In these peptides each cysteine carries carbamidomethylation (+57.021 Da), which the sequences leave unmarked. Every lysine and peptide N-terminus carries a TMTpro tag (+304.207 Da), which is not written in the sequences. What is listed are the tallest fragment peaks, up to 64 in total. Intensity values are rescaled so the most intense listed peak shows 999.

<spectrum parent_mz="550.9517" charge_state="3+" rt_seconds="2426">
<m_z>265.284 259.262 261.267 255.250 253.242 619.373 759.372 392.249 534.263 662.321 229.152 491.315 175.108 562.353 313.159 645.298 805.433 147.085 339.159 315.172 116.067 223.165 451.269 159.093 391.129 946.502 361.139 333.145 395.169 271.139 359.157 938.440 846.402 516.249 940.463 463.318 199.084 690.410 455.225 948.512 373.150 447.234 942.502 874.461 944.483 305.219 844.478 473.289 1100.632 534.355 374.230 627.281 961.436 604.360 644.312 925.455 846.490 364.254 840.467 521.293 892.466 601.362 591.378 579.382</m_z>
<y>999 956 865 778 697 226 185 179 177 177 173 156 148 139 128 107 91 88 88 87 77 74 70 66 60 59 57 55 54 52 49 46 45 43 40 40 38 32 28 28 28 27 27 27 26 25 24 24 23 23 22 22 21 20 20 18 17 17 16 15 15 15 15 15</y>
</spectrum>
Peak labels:
  364.25 a1
  392.25 b1
  447.23 y4
  463.32 a2
  491.32 b2
  516.25 y5-18
  534.26 y5
  534.36 a3
  562.35 b3
  591.38 a4
  601.36 b4-18
  619.37 b4
  644.31 y6-18
  645.30 y6-17
  662.32 y6
  690.41 b5
  759.37 y7
  805.43 b6
  846.40 y8
  874.46 b7-18
  892.47 b7
  961.44 y9
Candidates: {"SVAGADSPQSSANR": "99%"}
PTMs: only the fixed ones; Formula: C60[13C]7H112N20[15N]2O26; Bond coverage: 10 of 13; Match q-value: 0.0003; Protein match: Isoleucine--tRNA ligase, mitochondrial (Iars2, A0A8C2MXZ6); Residues: 44-57; Order taken from the database: S11-R14

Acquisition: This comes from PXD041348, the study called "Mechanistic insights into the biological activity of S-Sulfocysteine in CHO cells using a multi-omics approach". The sample under study is from Cricetulus griseus. Sample details: run type: fraction series; strain: CHO-K1 GS; material: cells; extract: tryptic peptides, high pH reversed-phase fraction; fraction: fraction 1. Proteins were subjected to digestion with trypsin. Instrument of acquisition: timsTOF Pro.